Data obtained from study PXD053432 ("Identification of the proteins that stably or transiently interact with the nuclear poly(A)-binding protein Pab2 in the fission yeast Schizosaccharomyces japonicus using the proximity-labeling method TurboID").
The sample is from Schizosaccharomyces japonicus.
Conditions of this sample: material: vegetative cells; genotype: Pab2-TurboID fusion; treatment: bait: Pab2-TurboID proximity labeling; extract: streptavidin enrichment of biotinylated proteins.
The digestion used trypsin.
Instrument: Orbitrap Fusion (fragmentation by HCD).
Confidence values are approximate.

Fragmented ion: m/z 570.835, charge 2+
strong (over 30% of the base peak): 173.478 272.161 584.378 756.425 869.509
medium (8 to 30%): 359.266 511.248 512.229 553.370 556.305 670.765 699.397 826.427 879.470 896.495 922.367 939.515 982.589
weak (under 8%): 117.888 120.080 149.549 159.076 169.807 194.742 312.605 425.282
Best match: SAILGDPQIVK
Posterior probability: 99%
Modifications: none; Chemical formula: C51H89N13O16; Calculated mass: 1139.6550 Da; Intensity explained: 58%; Bond coverage: 6 of 10; From protein: Nuclear export receptor Crm1 (crm1, B6K0G5); Protein positions: 677-687; Precursor neutral mass: 1139.655 Da; Cleavage: one end was not made by the enzyme; Order taken from the database: S1-A2, P7-Q8, I9-K11
Peaks accounted for: 756.425 = y7; 584.378 = y5; 869.509 = y8; 272.161 = b3; 982.589 = y9; 699.397 = y6; 359.266 = y3; 159.076 = b2